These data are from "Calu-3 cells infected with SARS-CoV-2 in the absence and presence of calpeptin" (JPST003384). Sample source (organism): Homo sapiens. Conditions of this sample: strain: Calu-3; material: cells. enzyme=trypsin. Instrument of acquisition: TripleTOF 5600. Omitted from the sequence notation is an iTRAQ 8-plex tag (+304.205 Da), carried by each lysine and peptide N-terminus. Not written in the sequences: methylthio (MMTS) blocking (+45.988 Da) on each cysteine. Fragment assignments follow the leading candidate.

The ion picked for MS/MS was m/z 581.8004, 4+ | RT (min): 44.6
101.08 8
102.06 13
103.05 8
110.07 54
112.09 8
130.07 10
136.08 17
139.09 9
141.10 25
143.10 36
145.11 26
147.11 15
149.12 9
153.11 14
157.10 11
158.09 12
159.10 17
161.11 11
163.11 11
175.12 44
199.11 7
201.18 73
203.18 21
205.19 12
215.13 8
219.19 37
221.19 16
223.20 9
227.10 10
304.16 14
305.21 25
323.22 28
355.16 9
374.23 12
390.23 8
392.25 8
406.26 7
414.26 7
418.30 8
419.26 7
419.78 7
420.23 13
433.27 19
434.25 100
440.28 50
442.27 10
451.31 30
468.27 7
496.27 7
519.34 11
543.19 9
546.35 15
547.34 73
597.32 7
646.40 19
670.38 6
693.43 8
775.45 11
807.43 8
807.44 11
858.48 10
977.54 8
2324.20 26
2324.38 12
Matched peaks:
y1 175.12
y2 304.16
y6 858.48
b1 434.25
b2 547.34
b3 646.40
b4 775.45
y1-NH3 158.09
a1 406.26
a2 519.34
imm E 102.06
imm R-NH3 112.09
whole tag 305.21
Best hit: ELVEFAQDDDRLREER (90%)
Modifications: only the fixed ones | Share of listed intensity explained: 30% | Bonds covered: 7 of 15 | Protein match: Clathrin interactor 1 (CLINT1, Q14677) | Location: 134-149 | Organism: Homo sapiens | Measured neutral mass: 2323.172 Da